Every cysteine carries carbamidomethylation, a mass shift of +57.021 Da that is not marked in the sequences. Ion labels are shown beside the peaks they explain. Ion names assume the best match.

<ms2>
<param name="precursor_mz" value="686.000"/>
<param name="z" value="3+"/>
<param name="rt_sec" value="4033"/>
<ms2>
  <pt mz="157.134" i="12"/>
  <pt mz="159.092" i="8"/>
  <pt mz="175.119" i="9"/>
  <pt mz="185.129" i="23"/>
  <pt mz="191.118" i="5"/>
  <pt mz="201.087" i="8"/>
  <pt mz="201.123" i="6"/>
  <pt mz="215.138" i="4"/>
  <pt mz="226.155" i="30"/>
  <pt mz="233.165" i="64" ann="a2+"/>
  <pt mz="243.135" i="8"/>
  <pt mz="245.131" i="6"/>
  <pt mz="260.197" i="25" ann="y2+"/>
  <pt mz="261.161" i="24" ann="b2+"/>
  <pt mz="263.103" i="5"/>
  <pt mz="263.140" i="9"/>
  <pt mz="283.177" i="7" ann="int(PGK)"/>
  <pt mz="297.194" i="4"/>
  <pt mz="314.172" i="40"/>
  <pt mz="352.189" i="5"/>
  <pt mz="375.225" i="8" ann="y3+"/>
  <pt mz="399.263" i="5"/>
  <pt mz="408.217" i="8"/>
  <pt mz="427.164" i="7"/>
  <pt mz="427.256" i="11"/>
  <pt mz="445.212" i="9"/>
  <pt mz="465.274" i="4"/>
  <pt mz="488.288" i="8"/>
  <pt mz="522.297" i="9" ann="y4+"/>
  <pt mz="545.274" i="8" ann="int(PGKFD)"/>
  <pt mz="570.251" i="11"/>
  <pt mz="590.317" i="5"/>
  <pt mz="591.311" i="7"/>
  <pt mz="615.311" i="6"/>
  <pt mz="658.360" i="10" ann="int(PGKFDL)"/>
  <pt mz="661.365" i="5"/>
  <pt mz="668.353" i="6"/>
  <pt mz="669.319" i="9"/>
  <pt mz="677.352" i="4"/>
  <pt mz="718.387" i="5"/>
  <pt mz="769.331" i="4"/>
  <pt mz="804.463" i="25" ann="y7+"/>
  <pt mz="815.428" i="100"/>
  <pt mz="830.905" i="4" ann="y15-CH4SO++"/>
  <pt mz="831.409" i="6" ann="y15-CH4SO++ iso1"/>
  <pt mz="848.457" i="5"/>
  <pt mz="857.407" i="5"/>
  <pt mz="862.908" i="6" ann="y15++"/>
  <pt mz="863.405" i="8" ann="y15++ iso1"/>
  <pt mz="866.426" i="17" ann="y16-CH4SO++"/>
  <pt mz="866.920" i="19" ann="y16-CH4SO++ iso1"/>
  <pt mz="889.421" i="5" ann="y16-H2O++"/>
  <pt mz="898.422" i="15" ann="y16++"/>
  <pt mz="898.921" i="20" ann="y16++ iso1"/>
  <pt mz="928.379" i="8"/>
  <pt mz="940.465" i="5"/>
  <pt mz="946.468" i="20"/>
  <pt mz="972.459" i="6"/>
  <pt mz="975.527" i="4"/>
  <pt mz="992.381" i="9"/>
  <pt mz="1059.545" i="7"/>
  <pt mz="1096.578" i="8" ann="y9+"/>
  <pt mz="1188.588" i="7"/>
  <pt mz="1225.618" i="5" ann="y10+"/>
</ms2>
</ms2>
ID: LFAGTM(ox)GHEYEPGKFDLK, probability 90%
Modifications: oxidation on M6
Elemental formula: C94H138N22O28S
Calculated monoisotopic mass: 2054.9772 Da
Bonds covered: 8 of 17
Organism: Bombyx mori
Residues whose order the peaks leave open: L1-F2, G4-H8, Y10-E11, P12-K14, L17-K18
Further peaks fit a co-eluting peptide: IAELMPGASGAEVK/2 at m/z 686.86, with 185.129 = b2+, 314.172 = b3+, 427.256 = b4+, 590.317 = y6+, 815.428 = y9+, 946.468 = y10+

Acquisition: The sample is from Bombyx mori. Sample details: material: whole animal; time: pupa, day 3 post-pupation; stage: pupa. Protease used: trypsin. Instrument used: Orbitrap Exploris 480. Fragmentation used: HCD.